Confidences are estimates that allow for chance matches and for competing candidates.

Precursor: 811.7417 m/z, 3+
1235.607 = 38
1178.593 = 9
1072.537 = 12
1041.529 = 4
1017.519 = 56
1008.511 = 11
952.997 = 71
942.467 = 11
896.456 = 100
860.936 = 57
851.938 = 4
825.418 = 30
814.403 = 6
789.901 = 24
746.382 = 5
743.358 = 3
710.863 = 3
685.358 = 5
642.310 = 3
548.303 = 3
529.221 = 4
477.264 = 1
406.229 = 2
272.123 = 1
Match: GDVQELAAASAK(cam)GHVQEHAATSAK (confidence 85%)
Mods: carbamidomethylation on K12 | Mass error: -0.5 ppm | Intensity explained: 97% | Backbone bonds with an ion: 17 of 23 | Protein: Nucleic acid binding protein (LOC102601596, M1CKN2) | Position in protein: 283-306 | Taxon: Solanum tuberosum | Residues whose order the peaks leave open: G1-V3, S10-A11, T21-K24
Explained peaks:
mz,ion
406.229,y4
477.264,y5
548.303,y6
685.358,y7
814.403,y8
1041.529,y10
1178.593,y11
1235.607,y12
710.863,y13++
789.901,y15++
825.418,y16++
860.936,y17++
896.456,y18++
952.997,y19++
1017.519,y20++
272.123,b3
529.221,b5
642.310,b6
746.382,b15++
851.938,y17-H2O++
1008.511,y20-H2O++
1072.537,y21-H2O++

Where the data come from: Material from Solanum tuberosum was analysed. The sample: material: recombinant protein (GST-StBPA) in vitro kinase reaction; treatment: MBP-StBAK1 kinase domain. The digestion used trypsin. Data were collected on Q Exactive.